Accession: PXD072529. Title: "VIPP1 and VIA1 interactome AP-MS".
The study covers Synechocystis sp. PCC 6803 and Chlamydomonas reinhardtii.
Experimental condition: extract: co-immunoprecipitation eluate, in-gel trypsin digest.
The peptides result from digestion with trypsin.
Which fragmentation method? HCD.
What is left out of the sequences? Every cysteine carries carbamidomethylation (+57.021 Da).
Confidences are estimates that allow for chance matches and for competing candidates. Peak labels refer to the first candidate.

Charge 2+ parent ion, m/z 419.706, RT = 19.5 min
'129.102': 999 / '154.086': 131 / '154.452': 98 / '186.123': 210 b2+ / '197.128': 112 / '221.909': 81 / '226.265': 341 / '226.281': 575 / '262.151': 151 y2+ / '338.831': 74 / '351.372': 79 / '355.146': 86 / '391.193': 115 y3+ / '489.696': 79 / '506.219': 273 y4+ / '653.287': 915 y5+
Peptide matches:
- GKFDESR: 99%
Formula: C35H55N11O13 | Calculated monoisotopic mass: 837.3981 Da | Bond coverage: 4 of 6 | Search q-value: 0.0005 | Protein's organism: Chlamydomonas reinhardtii | Neutral mass: 837.397 Da | Order taken from the database: G1-K2, S6-R7